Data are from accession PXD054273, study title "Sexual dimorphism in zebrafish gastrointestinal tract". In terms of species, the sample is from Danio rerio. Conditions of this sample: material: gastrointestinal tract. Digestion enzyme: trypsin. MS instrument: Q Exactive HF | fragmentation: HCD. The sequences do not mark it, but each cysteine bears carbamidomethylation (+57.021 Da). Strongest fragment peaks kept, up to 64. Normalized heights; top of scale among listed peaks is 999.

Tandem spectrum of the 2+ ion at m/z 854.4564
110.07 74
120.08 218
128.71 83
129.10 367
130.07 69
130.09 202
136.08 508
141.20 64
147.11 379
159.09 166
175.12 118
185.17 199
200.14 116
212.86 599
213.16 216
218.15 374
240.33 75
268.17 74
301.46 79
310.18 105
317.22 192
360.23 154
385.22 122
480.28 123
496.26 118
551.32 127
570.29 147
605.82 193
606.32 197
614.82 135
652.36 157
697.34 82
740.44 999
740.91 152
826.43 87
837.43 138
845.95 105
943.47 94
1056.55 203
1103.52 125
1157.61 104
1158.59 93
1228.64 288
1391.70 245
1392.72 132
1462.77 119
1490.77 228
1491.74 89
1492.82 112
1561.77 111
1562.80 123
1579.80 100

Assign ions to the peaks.
mz,ion
147.11,y1
218.15,y2
317.22,y3
480.28,y4
551.32,y5
652.36,y6
385.22,b3
943.47,b8
1056.55,b9
1157.61,b10
1228.64,b11
614.82,b11(2+)
1391.70,b12
1490.77,b13
1561.77,b14
129.10,y1-H2O
130.09,y1-NH3
200.14,y2-H2O
1462.77,y13-NH3
570.29,b10-H2O(2+)
605.82,b11-H2O(2+)
845.95,prec-NH3(2+)
136.08,immonium Y
159.09,immonium W
606.32,b11-H2O(2+) iso1

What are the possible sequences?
{"IDRPSSTWLTAYVAK": "99%"}